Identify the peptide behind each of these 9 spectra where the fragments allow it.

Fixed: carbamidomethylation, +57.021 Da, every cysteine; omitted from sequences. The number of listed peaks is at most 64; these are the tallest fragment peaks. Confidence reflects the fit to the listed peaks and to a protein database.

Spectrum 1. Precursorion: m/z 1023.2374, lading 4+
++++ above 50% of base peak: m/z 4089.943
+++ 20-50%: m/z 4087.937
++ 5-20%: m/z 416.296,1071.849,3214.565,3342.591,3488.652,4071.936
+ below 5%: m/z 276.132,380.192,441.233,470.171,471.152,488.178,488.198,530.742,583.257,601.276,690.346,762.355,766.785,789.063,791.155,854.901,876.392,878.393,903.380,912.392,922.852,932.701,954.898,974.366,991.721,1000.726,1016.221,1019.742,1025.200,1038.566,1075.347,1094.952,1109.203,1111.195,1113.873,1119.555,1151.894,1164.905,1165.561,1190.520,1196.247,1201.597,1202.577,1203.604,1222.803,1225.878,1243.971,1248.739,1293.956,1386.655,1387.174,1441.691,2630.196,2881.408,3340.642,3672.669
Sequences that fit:
#1 CPETLFQPSFIGMESAGIHETTYNSIMKCDIDIRK picked at isotope +1: 0.60
Ions assigned: y3 (416.296), y20³⁺ (789.063), y25²⁺ (1441.691), y28³⁺ (1071.849), y30 (3488.652), b4 (488.178), b7 (876.392), b4-H2O (470.171), b5-H2O (583.257), b10-NH3 (1190.520)

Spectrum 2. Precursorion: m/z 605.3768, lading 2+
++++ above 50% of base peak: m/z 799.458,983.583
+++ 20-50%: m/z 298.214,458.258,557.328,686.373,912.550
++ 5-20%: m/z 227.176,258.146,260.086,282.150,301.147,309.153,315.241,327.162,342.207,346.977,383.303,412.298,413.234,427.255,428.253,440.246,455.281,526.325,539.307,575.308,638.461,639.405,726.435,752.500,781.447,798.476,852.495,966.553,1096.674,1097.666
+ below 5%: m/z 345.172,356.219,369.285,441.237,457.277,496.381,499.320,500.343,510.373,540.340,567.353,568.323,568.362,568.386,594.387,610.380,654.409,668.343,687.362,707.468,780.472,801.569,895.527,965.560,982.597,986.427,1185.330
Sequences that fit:
#1 LIALLEVLSQ(-17.03)K: 0.75
Ions assigned: y2 (258.146), y3 (345.172), y4 (458.258), y5 (557.328), y6 (686.373), y7 (799.458), y8 (912.550), y9 (983.583), y10 (1096.674), b2 (227.176), b3 (298.214), b7 (752.500), y3-H2O (327.162), y4-H2O (440.246), y4-NH3 (441.237), y7-H2O (781.447), y8-NH3 (895.527), y9-H2O (965.560), y9-NH3 (966.553), internal LLE (356.219), internal ALLE (427.255)

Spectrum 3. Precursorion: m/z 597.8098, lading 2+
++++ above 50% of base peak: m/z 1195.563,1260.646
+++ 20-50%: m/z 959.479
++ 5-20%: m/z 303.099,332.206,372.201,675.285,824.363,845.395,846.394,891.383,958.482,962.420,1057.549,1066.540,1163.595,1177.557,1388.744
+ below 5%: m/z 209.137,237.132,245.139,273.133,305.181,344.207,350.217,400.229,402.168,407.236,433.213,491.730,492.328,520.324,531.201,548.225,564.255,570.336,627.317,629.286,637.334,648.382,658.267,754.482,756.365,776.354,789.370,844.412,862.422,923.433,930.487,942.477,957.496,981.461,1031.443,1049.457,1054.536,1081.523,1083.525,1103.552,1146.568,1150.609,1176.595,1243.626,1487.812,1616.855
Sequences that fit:
#1 HVIGLQ(-17.03)MGSNR: 0.35
Ions assigned: y4 (433.213), y5 (564.255), y6 (675.285), y8 (845.395), y9 (958.482), y10 (1057.549), b2 (237.132), b3 (350.217), b4 (407.236), b5 (520.324), y6-NH3 (658.267), b3-H2O (332.206), a2 (209.137), a5 (492.328)

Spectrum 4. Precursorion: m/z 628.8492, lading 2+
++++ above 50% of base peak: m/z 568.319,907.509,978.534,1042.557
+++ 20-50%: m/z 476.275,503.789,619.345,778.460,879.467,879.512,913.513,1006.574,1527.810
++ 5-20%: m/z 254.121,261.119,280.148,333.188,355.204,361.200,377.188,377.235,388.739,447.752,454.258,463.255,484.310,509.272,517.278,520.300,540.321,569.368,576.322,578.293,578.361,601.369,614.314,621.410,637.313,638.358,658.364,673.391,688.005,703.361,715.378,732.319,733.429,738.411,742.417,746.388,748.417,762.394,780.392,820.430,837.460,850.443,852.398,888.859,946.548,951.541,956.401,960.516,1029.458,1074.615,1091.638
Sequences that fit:
#1 TLEFKPYVIF: 0.99
Mods: none
Monoisotopic mass: 1255.6853 Da
Intensity explained: 26%
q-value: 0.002
Ions assigned: y5 (638.358), y7 (913.513), y8 (1042.557), b5 (619.345), b7 (879.467), b8 (978.534), b8-H2O (960.516)

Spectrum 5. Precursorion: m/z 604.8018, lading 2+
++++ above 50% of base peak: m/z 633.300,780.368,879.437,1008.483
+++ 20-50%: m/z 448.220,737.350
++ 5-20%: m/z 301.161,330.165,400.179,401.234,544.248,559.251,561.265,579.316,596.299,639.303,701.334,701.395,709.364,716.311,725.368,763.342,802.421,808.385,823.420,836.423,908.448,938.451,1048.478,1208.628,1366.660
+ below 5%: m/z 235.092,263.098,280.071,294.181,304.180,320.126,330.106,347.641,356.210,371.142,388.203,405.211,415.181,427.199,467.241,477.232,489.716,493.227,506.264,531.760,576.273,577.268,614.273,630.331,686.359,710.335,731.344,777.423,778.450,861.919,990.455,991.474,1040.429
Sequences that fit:
#1 SIEVFGQFN(-17.03)GK: 0.70
Ions assigned: y4 (448.220), y5 (576.273), y6 (633.300), y7 (780.368), y8 (879.437), y9 (1008.483), b3 (330.165), b8 (908.448), y5-NH3 (559.251), y7-NH3 (763.342)

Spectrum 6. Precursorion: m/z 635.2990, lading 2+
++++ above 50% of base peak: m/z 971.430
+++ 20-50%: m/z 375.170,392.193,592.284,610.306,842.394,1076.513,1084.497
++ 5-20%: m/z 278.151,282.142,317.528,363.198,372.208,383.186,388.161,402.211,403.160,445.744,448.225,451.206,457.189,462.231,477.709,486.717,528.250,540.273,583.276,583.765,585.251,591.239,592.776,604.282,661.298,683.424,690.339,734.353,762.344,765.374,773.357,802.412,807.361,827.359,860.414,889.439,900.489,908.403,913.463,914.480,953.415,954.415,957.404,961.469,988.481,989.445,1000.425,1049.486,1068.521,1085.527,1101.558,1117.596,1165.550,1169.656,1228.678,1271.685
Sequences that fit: unidentified

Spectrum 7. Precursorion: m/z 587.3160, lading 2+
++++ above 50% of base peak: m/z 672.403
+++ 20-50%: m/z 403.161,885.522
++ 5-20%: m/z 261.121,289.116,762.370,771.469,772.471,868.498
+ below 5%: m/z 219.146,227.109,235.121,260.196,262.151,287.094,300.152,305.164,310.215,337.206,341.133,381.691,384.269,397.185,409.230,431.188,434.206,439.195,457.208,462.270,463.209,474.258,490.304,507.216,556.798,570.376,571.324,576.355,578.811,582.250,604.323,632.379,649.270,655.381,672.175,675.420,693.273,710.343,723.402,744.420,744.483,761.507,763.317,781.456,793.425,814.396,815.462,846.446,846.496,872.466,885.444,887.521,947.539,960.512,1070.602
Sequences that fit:
#1 (+26.02)-DFNVPLSISR: 0.85
Mods: an acetaldehyde adduct on the N-terminus
Monoisotopic mass: 1172.6190 Da
Intensity explained: 64%
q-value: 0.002
Ions assigned: y2 (262.151), y4 (462.270), y6 (672.403), y7 (771.469), y8 (885.522), b2 (289.116), b3 (403.161), y6-NH3 (655.381), y8-NH3 (868.498), b5-NH3 (582.250), a2 (261.121), prec-NH3²⁺ (578.811)

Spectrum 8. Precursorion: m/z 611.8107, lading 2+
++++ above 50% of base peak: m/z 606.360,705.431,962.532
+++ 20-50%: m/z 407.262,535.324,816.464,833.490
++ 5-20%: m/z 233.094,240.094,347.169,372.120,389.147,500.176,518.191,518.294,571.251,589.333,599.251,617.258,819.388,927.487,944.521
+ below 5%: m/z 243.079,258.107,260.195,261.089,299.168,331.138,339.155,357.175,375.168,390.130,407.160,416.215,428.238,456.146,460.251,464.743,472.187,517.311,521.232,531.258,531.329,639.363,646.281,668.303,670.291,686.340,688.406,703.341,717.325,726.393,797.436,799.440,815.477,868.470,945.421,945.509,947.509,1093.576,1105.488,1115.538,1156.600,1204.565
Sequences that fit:
#1 Q(+0.98)MEQVAQFLK: 0.99
Mods: deamidation on Q1
Monoisotopic mass: 1221.6064 Da
Intensity explained: 81%
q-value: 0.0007
Ions assigned: y2 (260.195), y3 (407.262), y4 (535.324), y5 (606.360), y6 (705.431), y7 (833.490), y8 (962.532), y9 (1093.576), b2 (261.089), b3 (390.130), b4 (518.191), b5 (617.258), y4-H2O (517.311), y4-NH3 (518.294), y5-NH3 (589.333), y6-NH3 (688.406), y7-NH3 (816.464), y8-H2O (944.521), y8-NH3 (945.509), b2-H2O (243.079), b3-H2O (372.120), b4-H2O (500.176), b5-H2O (599.251), b6-H2O (670.291), b8-H2O (945.421), a2 (233.094), internal EQ (258.107), internal AQF (347.169), internal EQV (357.175), internal MEQ (389.147), internal AQFL (460.251)

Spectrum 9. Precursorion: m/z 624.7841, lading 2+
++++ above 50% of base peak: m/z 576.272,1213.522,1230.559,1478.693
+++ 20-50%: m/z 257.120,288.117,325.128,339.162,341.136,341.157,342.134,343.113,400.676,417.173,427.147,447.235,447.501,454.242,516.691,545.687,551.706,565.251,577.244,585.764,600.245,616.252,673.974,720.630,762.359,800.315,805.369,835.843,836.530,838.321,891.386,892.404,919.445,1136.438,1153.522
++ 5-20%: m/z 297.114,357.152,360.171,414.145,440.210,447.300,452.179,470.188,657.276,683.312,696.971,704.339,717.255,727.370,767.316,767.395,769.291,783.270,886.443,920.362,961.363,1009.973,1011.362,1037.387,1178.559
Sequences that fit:
#1 QQTEWQ(+0.98)SGQR: 0.75
Ions assigned: y4 (447.235), y5 (576.272), y6 (762.359), y7 (891.386), b2 (257.120), b4-NH3 (470.188)

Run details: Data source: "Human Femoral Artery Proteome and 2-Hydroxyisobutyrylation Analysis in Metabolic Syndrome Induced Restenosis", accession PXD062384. The material is from Homo sapiens. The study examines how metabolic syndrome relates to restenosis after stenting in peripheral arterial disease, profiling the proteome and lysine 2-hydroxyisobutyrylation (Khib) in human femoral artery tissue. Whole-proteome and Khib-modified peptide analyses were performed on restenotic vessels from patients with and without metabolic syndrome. Proteins were subjected to digestion with trypsin. Analysis was carried out on timsTOF Pro. Fragment m/z values are singly charged equivalents where a charge could be assigned, and as recorded otherwise.